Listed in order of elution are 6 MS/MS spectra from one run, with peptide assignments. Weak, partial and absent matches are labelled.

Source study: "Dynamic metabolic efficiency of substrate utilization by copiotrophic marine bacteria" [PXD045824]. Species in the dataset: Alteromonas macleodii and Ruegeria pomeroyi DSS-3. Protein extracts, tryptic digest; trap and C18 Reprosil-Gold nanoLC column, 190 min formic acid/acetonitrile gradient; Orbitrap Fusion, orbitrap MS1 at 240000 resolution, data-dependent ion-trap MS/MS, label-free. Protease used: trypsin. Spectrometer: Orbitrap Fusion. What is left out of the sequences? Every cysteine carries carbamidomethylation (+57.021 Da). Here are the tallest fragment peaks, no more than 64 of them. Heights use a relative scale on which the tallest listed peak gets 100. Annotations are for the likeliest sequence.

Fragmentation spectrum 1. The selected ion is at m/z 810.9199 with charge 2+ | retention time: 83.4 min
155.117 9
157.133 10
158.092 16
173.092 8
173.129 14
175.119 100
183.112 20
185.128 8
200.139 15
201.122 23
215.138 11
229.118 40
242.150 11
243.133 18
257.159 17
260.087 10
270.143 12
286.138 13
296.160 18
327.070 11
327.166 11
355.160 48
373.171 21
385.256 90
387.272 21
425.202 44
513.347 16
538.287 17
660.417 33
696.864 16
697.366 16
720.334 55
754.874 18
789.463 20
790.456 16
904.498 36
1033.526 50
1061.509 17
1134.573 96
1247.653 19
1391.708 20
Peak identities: {"y1 +R": 175.119, "y3 +PL": 385.256, "y4 +K": 513.347, "y5 +F": 660.417, "y6 +E": 789.463, "y7 +D": 904.498, "y8 +E": 1033.526, "y9 +T": 1134.573, "y10 +L": 1247.653, "y12 +GS": 1391.708, "b2 +ID": 229.118, "b3 +G": 286.138, "b4 +S": 373.171, "y1-NH3": 158.092, "b4-H2O": 355.160, "a2": 201.122, "internal LT": 215.138, "internal DGS": 260.087}
Interpretation: IDGSLTEDEFKPLR at M+1, confident, 99%
Elemental formula: C71H114N18O25; Cleavages seen: 11 of 13; Organism: Ruegeria pomeroyi

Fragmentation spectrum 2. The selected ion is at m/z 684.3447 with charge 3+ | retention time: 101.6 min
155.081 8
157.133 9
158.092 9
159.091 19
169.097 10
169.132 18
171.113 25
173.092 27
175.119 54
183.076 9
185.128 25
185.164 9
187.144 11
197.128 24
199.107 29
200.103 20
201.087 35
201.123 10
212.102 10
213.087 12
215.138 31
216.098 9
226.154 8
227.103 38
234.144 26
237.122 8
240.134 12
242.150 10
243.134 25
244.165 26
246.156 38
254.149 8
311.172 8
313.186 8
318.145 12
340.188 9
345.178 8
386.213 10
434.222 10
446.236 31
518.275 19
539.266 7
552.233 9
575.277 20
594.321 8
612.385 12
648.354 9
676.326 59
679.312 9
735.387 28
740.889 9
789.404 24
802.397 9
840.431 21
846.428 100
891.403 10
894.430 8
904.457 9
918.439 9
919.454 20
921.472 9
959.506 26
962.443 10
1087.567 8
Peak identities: {"y1 +R": 175.119, "y2 +A": 246.156, "y4 +AE": 446.236, "y5 +E": 575.277, "y6 +T": 676.326, "y7 +L": 789.404, "y8 +G": 846.428, "y9 +I": 959.506, "y10 +Q": 1087.567, "b2 +AT": 173.092, "b5 +YTD": 552.233, "b8 +PEL": 891.403, "b9 +A": 962.443, "y1-NH3": 158.092, "y14-NH3(2+)": 740.889, "b2-H2O": 155.081, "b3-H2O": 318.145, "internal LAQ": 313.186, "internal PEL": 340.188}
Interpretation: ATYTDPELAQIGLTEAEAR at M+2, confident, 99%
Elemental formula: C88H141N23O33; Cleavages seen: 12 of 18; Organism: Ruegeria pomeroyi

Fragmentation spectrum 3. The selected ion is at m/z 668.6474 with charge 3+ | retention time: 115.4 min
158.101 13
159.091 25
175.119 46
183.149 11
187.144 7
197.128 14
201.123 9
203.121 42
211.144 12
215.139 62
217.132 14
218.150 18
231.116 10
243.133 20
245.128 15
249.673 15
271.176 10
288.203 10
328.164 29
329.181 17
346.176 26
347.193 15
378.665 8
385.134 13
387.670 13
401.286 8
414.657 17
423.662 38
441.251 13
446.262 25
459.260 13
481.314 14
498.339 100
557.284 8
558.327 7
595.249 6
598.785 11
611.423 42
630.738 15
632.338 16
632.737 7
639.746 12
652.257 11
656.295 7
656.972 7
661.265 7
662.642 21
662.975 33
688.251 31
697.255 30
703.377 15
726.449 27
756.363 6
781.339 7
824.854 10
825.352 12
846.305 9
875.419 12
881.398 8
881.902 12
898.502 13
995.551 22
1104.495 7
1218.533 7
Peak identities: {"y1 +R": 175.119, "y2 +I": 288.203, "y3 +I": 401.286, "y4 +P": 498.339, "y4(2+)": 249.673, "y5 +I": 611.423, "y6 +D": 726.449, "y8 +GD": 898.502, "y9 +P": 995.551, "y11(2+) +D[Cation:Ca]Y": 656.295, "y13(2+) +SY": 781.339, "y14(2+) +S": 824.854, "y15(2+) +L": 881.398, "b2 +EL": 243.133, "b7": 846.305, "y2-NH3": 271.176, "y4-NH3": 481.314, "a2": 215.139, "precursor-H2O(3+)": 662.642, "precursor-NH3(3+)": 662.975, "internal IP-CO": 183.149, "internal LS": 201.123, "internal IP": 211.144, "internal PGDD": 385.134, "y14(2+) M+1": 825.352, "y15(2+) M+1": 881.902}
Interpretation: ELLSSYDYPGDDIPIIR plus a calcium ion in place of two protons (+37.947 Da), site not determined, probable, 90%
Organism: Ruegeria pomeroyi

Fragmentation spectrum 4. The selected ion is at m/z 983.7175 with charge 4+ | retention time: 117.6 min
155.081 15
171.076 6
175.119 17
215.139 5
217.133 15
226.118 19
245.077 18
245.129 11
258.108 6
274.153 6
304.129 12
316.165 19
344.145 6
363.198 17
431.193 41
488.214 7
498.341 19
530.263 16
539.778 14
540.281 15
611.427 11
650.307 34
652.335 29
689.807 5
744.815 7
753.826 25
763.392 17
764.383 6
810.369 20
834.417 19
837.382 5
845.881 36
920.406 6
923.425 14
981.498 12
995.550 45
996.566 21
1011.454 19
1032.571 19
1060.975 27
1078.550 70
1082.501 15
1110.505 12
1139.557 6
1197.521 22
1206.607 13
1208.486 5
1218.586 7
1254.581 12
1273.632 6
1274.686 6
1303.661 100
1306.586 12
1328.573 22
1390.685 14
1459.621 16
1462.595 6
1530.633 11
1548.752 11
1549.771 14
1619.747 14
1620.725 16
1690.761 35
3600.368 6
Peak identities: {"y1 +R": 175.119, "y3 +TS": 363.198, "y6 +TAD": 650.307, "y7 +I": 763.392, "y9 +FA": 981.498, "y10 +P": 1078.550, "y10(2+)": 539.778, "y12 +GA": 1206.607, "y13 +P": 1303.661, "y13(2+)": 652.335, "y14 +S": 1390.685, "y16 +GT": 1548.752, "b2 +EQ": 258.108, "b13(2+)": 753.826, "b14(2+) +I": 810.369, "b15 +A": 1690.761, "b15(2+)": 845.881, "b19(2+)": 1060.975, "b20(2+) +V": 1110.505, "b13-H2O(2+)": 744.815, "internal PG": 155.081, "internal IT": 215.139, "internal PF-CO": 217.133, "internal APG": 226.118, "internal PF": 245.129, "internal APF": 316.165, "internal PGFE": 431.193, "internal PGFEV": 530.263, "y10(2+) M+1": 540.281}
Interpretation: EQVWMSHGDHVAEIAPGFEVYGTSPGAPFAITADTSR at M+1, confident, 98%
Elemental formula: C175H256N46O56S; Cleavages seen: 16 of 36; Organism: Ruegeria pomeroyi

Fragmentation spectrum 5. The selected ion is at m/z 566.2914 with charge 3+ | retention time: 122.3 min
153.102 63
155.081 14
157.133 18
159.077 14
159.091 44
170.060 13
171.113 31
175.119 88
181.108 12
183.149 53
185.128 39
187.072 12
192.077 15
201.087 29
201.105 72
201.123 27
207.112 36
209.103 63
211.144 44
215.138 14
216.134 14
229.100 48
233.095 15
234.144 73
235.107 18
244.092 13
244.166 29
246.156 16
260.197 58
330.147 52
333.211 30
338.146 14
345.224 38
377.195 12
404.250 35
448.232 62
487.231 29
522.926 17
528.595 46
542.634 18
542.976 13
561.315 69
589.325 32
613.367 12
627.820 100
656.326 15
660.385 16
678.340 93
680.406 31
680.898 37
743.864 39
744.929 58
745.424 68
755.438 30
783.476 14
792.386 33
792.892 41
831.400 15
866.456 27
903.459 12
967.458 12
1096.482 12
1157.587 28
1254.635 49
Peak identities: {"y2 +LK": 260.197, "y8": 866.456, "y11 +SGF": 1157.587, "y12 +P": 1254.635, "y12(2+)": 627.820, "y13(2+) +T": 678.340, "y14(2+) +M": 743.864, "y15(2+) +P": 792.386, "y15(3+)": 528.595, "b2 +IP": 211.144, "b8": 831.400, "a2": 183.149, "internal PMT": 330.147, "y15(2+) M+1": 792.892}
Interpretation: IPMTPSGFAALEAELK + a sodium ion in place of a proton (+21.982 Da) (site open), possible, 40%

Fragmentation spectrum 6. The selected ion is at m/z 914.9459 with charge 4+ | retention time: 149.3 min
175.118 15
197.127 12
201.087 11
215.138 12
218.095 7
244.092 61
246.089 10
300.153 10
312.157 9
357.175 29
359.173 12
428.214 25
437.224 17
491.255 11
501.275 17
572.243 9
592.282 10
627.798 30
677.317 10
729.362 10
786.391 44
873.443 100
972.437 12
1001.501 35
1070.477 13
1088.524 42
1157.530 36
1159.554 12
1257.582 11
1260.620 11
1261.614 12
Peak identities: {"y1 +R": 175.118, "y5": 491.255, "y7 +AD": 677.317, "y9 +PV": 873.443, "y9(2+)": 437.224, "y11 +GA": 1001.501, "y12 +S": 1088.524, "y13 +A": 1159.554, "y14 +T": 1260.620, "b2 +DQ": 244.092, "b3 +L": 357.175, "b4 +A": 428.214, "b12": 1070.477, "internal PV": 197.127, "internal AE": 201.087, "internal AEV": 300.153, "y14 M+1": 1261.614}
Interpretation: DQLAAGEGDAAALAAELSEIAAEVETASGAPVADSAASR at M+1, probable, 90%
Elemental formula: C151H247N43O62; Cleavages seen: 12 of 38; Organism: Ruegeria pomeroyi